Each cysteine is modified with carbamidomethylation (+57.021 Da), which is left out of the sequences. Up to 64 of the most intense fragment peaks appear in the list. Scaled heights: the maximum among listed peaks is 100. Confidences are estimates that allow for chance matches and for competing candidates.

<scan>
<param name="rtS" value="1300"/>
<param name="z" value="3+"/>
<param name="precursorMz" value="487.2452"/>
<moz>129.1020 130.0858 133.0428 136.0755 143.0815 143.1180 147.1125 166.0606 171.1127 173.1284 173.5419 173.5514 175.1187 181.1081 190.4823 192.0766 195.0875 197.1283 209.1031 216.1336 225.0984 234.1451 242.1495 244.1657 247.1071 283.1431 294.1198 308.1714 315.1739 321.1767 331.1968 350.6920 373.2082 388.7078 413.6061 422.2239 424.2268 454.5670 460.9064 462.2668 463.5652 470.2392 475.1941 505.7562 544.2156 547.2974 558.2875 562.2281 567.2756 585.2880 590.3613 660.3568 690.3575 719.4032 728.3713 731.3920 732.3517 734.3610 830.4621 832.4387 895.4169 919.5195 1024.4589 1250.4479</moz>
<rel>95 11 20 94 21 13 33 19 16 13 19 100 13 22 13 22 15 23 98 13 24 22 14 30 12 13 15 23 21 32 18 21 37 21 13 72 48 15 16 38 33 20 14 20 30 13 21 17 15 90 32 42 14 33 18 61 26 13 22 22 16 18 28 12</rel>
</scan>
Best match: AHVKEYFYTSSK
Certainty: 0.99
Molecular formula: C68H98N16O20 | Calculated mass: 1458.7143 Da | Mass error: -0.4 ppm | Matched intensity: 42% | Cleavages seen: 11 of 11 | Source protein: C-C motif chemokine 5 (Ccl5, P30882) | Protein's organism: Mus musculus
Peak identities: 209.1031: b2 | 129.1020: y1-H2O | 136.0755: imm. Y | 585.2880: y5 | 422.2239: y4 | 463.5652: y11^3+ | 147.1125: y1 | 321.1767: y3 | 1024.4589: y8 | 732.3517: y6 | 308.1714: b3 | 181.1081: a2 | 234.1451: y2 | 728.3713: b6 | 895.4169: y7 | 567.2756: y5-H2O | 547.2974: b5-H2O | 216.1336: y2-H2O | 130.0858: y1-NH3

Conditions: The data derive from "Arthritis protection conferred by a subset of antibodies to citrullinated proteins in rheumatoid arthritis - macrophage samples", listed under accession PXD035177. organism=Mus musculus. Conditions of this sample: material: macrophage protein extract; treatment: LPS stimulation overnight; dose: 500 ng/ml LPS; extract: immunoprecipitation with biotinylated monoclonal antibody. For digestion, trypsin was used. Setup: Orbitrap Fusion Lumos, HCD.